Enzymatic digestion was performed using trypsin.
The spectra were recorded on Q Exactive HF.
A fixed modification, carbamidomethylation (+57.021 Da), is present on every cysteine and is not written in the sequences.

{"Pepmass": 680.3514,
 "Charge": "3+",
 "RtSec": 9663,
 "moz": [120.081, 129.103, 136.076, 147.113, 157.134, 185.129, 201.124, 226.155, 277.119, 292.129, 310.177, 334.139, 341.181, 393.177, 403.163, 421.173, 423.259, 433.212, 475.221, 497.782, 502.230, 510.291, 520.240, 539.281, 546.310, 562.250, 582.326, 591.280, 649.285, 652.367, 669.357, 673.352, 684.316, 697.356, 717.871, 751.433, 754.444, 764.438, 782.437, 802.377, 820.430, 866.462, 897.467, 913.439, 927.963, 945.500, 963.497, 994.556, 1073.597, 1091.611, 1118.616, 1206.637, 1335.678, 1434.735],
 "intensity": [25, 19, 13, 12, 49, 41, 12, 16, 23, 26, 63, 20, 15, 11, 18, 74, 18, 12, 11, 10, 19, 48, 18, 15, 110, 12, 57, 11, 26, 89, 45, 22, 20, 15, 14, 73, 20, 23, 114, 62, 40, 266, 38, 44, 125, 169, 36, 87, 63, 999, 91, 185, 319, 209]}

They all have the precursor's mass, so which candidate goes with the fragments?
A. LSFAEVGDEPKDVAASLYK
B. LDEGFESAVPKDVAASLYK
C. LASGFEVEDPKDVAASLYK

Answer: C
b and y ions matched in the spectrum: 14 for A, 13 for B and 17 for C.

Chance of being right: 99%
Peak assignments:
147.11	y1
310.18	y2
423.26	y3
510.29	y4
652.37	y6
751.43	y7
866.46	y8
994.56	y9
497.78	y9++
1091.61	y10
546.31	y10++
1206.64	y11
1335.68	y12
1434.74	y13
717.87	y13++
927.96	y17++
185.13	b2
129.10	y1-H2O
1073.60	y10-H2O
157.13	a2
201.12	internal-SL
226.16	internal-PK
277.12	internal-FE
292.13	internal-SGF
334.14	internal-GFE
341.18	internal-DPK
421.17	internal-SGFE
582.33	internal-PKDVAA
120.08	immonium F
136.08	immonium Y